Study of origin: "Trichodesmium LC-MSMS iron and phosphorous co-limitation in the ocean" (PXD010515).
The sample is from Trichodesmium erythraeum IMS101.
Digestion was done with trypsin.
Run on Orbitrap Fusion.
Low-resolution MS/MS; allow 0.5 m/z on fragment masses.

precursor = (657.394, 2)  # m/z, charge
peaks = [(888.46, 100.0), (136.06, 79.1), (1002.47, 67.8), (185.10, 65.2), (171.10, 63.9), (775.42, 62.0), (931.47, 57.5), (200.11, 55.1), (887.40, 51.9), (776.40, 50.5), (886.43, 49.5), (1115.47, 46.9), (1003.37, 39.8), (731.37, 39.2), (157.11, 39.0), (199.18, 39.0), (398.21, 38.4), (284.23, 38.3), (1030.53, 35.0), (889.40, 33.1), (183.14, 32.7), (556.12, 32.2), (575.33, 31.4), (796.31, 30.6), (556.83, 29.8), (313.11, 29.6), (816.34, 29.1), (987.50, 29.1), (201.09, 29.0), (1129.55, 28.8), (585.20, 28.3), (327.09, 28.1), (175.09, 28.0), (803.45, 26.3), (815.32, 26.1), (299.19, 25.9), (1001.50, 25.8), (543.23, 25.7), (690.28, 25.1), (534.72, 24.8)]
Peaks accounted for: 175.09 = y1, 775.42 = y6, 888.46 = y7, 1001.50 = y8, 1129.55 = y9, 185.10 = b2, 313.11 = b3, 543.23 = y4-H2O, 157.11 = a2 or y1-H2O, 889.40 = y7 isotope
Call: LAQLLTIEKER (confidence 99%)
Mods: none
Monoisotopic mass: 1312.7715 Da
Cleavages seen: 5 of 10
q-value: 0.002
Protein match: Large ribosomal subunit protein uL29 (rpmC, Q110B5)
Protein's organism: Trichodesmium erythraeum
Residues the ladder does not order: L1-A2, T6-E10